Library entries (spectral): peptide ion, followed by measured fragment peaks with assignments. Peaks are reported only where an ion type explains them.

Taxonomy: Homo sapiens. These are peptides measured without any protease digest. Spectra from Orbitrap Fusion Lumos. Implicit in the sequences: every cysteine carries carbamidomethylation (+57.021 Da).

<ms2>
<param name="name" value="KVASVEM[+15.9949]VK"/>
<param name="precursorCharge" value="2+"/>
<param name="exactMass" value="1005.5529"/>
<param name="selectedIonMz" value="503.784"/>
<mz>129.10 147.11 210.16 211.14 228.17 381.19 494.77 522.26 621.33 644.36 708.36 715.40 761.39 779.39 814.47 878.46 1006.56</mz>
<intensity>29 2 2 2 3 2 2 3 4 2 6 19 3 49 7 21 100</intensity>
<ann>"y1-H2O+" "y1+" "b2-H2O+" "b2-NH3+" "b2+" "b7++" "precursor-H2O++" "y4+" "y5+" "y6-CH4SO+" "y6+" "y7-CH4SO+" "b7+" "y7+" "y8-CH4SO+" "y8+" "precursor+"</ann>
</ms2>
Assignment confidence: 0.99

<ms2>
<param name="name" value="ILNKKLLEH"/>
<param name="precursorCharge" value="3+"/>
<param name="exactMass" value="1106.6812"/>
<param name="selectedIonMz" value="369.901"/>
<mz>110.07 156.08 199.18 200.14 227.18 228.13 243.14 257.20 267.11 285.12 356.23 398.20 432.26 488.80 511.29 579.40 580.38 597.41 621.37 639.38 710.49 750.46 767.48 864.49 881.52 977.58 994.60</mz>
<intensity>27 97 24 3 6 8 13 7 22 23 3 23 4 4 38 4 4 15 5 63 6 9 56 35 88 22 100</intensity>
<ann>"imm. H" "y1+" "a2+" "internal LN-CO" "b2+" "internal LN" "internal NK" "internal KK" "y2-H2O+" "y2+" "internal LNK" "y3+" "y7-H2O++" "y8-H2O++" "y4+" "b5-H2O+" "b5-NH3+" "b5+" "y5-H2O+" "y5+" "b6+" "y6-NH3+" "y6+" "y7-NH3+" "y7+" "y8-NH3+" "y8+"</ann>
</ms2>
Assignment confidence: 0.99

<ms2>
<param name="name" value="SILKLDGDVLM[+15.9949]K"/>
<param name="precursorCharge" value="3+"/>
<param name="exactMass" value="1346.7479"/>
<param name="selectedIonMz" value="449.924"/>
<mz>129.10 130.09 147.11 173.13 201.12 230.15 294.15 407.23 442.30 506.30 678.35 729.38 793.38 842.46 906.46 1034.55 1147.64</mz>
<intensity>77 3 5 100 12 3 6 12 5 7 15 6 14 21 53 35 30</intensity>
<ann>"y1-H2O+" "y1-NH3+" "y1+" "a2+" "b2+" "y2-CH4SO+" "y2+" "y3+" "b4+" "y4+" "y6+" "y7-CH4SO+" "y7+" "b8+" "y8+" "y9+" "y10+"</ann>
</ms2>
Assignment confidence: 0.99

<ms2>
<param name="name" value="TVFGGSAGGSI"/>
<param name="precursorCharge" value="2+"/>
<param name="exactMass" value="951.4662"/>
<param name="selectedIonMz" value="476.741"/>
<mz>120.08 173.13 201.12 333.18 491.24 605.29 734.35 752.36 851.42</mz>
<intensity>6 63 16 4 8 15 4 100 3</intensity>
<ann>"imm. F" "a2+" "b2+" "y4+" "y6+" "y8+" "b9+" "y9+" "y10+"</ann>
</ms2>
Assignment confidence: 0.99